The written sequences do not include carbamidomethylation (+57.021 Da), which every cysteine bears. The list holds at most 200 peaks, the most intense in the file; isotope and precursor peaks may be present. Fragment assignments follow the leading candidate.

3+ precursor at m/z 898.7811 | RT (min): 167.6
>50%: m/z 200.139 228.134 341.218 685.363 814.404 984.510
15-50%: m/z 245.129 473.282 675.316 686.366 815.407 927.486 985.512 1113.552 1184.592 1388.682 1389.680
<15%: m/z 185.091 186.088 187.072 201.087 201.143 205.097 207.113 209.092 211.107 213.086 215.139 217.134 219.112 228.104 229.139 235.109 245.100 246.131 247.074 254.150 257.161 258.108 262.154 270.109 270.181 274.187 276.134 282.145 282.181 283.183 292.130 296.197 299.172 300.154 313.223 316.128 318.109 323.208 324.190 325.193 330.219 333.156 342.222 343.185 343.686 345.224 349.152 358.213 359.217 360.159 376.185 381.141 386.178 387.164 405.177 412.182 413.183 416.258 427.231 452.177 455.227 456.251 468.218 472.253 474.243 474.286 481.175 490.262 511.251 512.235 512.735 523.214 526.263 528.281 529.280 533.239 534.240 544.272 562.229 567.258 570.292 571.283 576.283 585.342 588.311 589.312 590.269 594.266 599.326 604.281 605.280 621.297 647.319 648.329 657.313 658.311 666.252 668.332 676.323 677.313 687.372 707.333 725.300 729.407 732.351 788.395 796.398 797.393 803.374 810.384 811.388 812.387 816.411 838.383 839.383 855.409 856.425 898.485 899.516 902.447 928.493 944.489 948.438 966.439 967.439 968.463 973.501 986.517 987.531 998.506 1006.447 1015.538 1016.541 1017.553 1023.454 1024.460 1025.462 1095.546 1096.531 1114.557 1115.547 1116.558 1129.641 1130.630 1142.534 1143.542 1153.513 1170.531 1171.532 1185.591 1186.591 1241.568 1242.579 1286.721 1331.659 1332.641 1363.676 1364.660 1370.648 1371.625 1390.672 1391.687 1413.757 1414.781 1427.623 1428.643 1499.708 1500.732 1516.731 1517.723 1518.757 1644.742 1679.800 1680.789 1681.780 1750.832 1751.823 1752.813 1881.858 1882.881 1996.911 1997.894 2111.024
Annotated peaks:
274.19	y2 +VR
345.22	y3 +A
416.26	y4 +A
473.28	y5 +G
588.31	y6 +D
685.36	y7 +P
343.19	y7++
814.40	y8 +E
927.49	y9 +I
984.51	y10 +G
1113.55	y11 +E
1184.59	y12 +A
1331.66	y13 +F
1388.68	y14 +G
1516.73	y15 +Q
1679.80	y16 +Y
1750.83	y17 +A
1881.86	y18 +M
1996.91	y19 +D
228.13	b2 +NL
341.22	b3 +I
585.34	b5 +PF
944.49	b8 +LDM
1015.54	b9 +A
1363.68	b12 +YQG
257.16	y2-NH3
456.25	y5-NH3
570.29	y6-H2O
571.28	y6-NH3
668.33	y7-NH3
796.40	y8-H2O
1095.55	y11-H2O
1096.53	y11-NH3
1499.71	y15-NH3
211.11	b2-NH3
323.21	b3-H2O
324.19	b3-NH3
998.51	b9-NH3
200.14	a2
313.22	a3
987.53	a9
185.09	int(PD-CO)
186.09	int(QG)
187.07	int(EG)
201.09	int(AE)
205.10	int(GF)
207.11	int(AY-CO)
213.09	int(PD)
217.13	int(PF-CO)
219.11	int(FA)
235.11	int(AY)
245.13	int(PF)
247.07	int(DM)
258.11	int(AEG)
270.11	int(PDG)
276.13	int(GFA)
282.15	int(EGI-H2O)
292.13	int(YQ)
299.17	int(GAAV)
300.15	int(EGI)
318.11	int(DMA)
333.16	int(QGF)
349.15	int(YQG)
358.21	int(IPF)
360.16	int(LDM)
376.19	int(FLD)
405.18	int(GFAE)
412.18	int(PDGAA)
481.18	int(DMAY)
511.25	int(PDGAAV)
604.28	int(PFLDM)
675.32	int(PFLDMA)
201.14	a2 isotope
229.14	b2 isotope
246.13	int(PF) isotope
325.19	b3-NH3 isotope
342.22	b3 isotope
343.69	y7++ isotope
359.22	int(IPF) isotope
474.29	y5 isotope
589.31	y6 isotope
605.28	int(PFLDM) isotope
676.32	int(PFLDMA) isotope
686.37	y7 isotope
687.37	y7 2nd isotope
815.41	y8 isotope
816.41	y8 2nd isotope
928.49	y9 isotope
985.51	y10 isotope
986.52	y10 2nd isotope
1114.56	y11 isotope
1185.59	y12 isotope
1186.59	y12 2nd isotope
1389.68	y14 isotope
1390.67	y14 2nd isotope
1391.69	y14 3rd isotope
1517.72	y15 isotope
1751.82	y17 isotope
1752.81	y17 2nd isotope
Possible identities:
- NLIPFLDMAYQGFAEGIEPDGAAVR | very strong
Mods: none
Theoretical neutral mass: 2693.3159 Da
Intensity explained: 79%
Cleavages seen: 21 of 24
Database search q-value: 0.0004

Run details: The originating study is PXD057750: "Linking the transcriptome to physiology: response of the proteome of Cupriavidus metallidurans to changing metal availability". The sample was obtained from Cupriavidus metallidurans CH34. Sample details: medium: Tris-buffered mineral salt medium with sodium gluconate. Proteins were cut into peptides with trypsin. For these measurements the instrument was Orbitrap Exploris 480 and fragmentation was done by HCD.